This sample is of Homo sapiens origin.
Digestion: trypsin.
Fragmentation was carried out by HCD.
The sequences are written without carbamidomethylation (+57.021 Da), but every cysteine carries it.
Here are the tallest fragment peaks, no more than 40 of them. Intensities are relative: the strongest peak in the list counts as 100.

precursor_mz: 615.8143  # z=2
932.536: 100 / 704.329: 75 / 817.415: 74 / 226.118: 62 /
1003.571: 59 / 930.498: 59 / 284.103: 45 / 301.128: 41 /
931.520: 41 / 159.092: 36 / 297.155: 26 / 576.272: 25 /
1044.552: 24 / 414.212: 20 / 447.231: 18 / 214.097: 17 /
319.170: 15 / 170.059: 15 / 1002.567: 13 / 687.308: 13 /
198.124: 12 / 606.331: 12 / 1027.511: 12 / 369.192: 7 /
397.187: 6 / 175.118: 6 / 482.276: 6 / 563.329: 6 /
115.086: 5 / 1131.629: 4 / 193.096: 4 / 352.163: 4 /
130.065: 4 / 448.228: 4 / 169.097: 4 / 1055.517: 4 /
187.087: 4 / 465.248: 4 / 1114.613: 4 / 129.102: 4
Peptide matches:
  (carb)-WALLQEQGSR: 0.99
PTMs: carbamylation on the N-terminus | Formula: C53H83N17O17 | Calculated mass: 1229.6153 Da | Precursor error: -1.0 ppm | Backbone bonds with an ion: 7 of 9 | Protein: Keratin, type II cytoskeletal 75 (KRT75, O95678) | Protein positions: 181-190 | Precursor neutral mass: 1229.614 Da | Order not fixed by the main ion series: W1-A2, G8-S9
Peak labels: 175.118 y1 | 319.170 y3 | 447.231 y4 | 576.272 y5 | 704.329 y6 | 817.415 y7 | 930.498 y8 | 301.128 b2 | 414.212 b3 | 687.308 y6-17 | 159.092 imm. W